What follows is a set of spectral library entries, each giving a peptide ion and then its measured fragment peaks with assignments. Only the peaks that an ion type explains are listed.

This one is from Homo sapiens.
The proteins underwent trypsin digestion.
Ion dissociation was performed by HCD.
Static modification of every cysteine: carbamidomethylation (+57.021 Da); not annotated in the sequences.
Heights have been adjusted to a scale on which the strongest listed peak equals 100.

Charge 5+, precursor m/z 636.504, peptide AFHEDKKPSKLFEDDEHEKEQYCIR
1005.948 [56] <y15^2>
868.398 [61] <y6>
811.348 [46] <y12^2>
775.026 [70] <y18^3>
753.834 [44] <y11^2>
739.359 [48] <y5>
696.322 [42] <y10^2>
631.802 [63] <y9^2>
611.297 [82] <y4>
600.242 [39] <b5>
593.286 [39] <y4-18>
554.271 [28] <y8-18^2>
485.216 [29] <b4>
464.553 [25] <y10^3>
448.233 [63] <y3>
428.720 [46] <b7^2>
426.273 [29] <int PSKL>
421.535 [38] <y9^3>
382.136 [50] <int HED>
356.172 [91] <b3>
338.162 [34] <b3-18>
313.187 [43] <int KPS>
288.203 [36] <y2>
191.118 [100] <a2>
175.119 [63] <y1>
136.076 [49] <Y immonium>
120.081 [73] <F immonium>
How sure: very strong